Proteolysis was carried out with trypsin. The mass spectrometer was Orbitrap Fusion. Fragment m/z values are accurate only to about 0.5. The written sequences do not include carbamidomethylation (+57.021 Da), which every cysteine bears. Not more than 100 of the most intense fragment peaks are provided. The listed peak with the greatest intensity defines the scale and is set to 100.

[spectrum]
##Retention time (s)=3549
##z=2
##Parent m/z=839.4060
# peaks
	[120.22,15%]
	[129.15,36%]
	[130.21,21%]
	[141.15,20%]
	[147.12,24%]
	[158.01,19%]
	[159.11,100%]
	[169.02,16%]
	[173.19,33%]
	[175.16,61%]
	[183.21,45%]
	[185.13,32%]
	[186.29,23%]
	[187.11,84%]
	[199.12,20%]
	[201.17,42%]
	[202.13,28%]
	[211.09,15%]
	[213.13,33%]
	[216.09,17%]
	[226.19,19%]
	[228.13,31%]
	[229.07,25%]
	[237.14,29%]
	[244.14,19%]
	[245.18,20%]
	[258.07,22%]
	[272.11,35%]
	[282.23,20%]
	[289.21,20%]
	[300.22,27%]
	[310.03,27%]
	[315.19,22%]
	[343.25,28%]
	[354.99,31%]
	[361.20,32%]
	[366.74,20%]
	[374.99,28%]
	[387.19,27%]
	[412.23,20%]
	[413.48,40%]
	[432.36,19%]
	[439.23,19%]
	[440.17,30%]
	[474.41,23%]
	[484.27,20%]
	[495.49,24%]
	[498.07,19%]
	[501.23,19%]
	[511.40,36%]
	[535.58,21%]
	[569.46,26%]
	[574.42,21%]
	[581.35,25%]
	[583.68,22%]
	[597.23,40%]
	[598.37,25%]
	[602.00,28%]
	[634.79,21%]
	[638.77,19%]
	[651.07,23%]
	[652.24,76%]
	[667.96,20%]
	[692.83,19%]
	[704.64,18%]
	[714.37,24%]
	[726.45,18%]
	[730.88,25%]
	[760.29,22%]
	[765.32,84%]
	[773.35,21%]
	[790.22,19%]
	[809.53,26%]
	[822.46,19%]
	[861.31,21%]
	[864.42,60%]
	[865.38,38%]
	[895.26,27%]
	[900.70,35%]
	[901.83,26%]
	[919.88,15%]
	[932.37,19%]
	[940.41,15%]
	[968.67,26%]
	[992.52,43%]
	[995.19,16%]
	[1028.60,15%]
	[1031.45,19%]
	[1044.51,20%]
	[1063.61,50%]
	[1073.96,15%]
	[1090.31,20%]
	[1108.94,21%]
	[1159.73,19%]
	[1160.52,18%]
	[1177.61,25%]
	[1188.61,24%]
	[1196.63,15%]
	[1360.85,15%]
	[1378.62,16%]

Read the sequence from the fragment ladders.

The precursor appears at m/z 839.4060 with charge 2+; its neutral mass is 1676.797 Da.

The y-ion series, read from the C-terminus, with a start of 19.018 (water plus a proton):
y1 175.16: +156.14 = R
y(n) 361.20: +186.04 = a gap that could be W, or A + D, or E + G, or S + V
y(n) 652.24: +291.04 = a gap that could be C(+57.02) + M, or K/Q + Y
y(n) 765.32: +113.08 = L/I
y(n) 864.42: +99.10 = V
y(n) 992.52: +128.10 = K/Q
y(n) 1063.61: +71.09 = A
y(n) 1177.61: +114.00 = N
y(n) 1378.62: +201.01 = a gap that could be N + S
What is left from the last y ion to MH+: 299.18 = a gap that could be L/I + W

Here is the b series, read from the N-terminus and starting from a proton (1.007):
b(n) 187.11: +186.10 = a gap that could be W, or A + D, or E + G, or S + V
b(n) 300.22: +113.11 = L/I
b(n) 387.19: +86.97 = S
b(n) 501.23: +114.04 = N

These singly charged ions give only part of the sequence: <186.10>LSNNA(K/Q)VL<291.04><186.04>R. L stands for leucine or isoleucine, which have the same mass.

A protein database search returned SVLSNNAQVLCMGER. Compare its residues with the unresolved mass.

- SV: calculated 186.100, observed 186.10
- C[Carbamidomethyl]M: calculated 291.071, observed 291.04
- GE: calculated 186.064, observed 186.04
Peptide mass: 1676.797 Da (calculated).

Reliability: confident
Matched peaks:
175.16 y1
361.20 y3
652.24 y5
765.32 y6
864.42 y7
992.52 y8
1063.61 y9
1177.61 y10
1378.62 y12
187.11 b2
300.22 b3
387.19 b4
501.23 b5
169.02 b2-H2O
282.23 b3-H2O
484.27 b5-NH3
597.23 b6-H2O
159.11 a2
272.11 a3
865.38 y7 M+1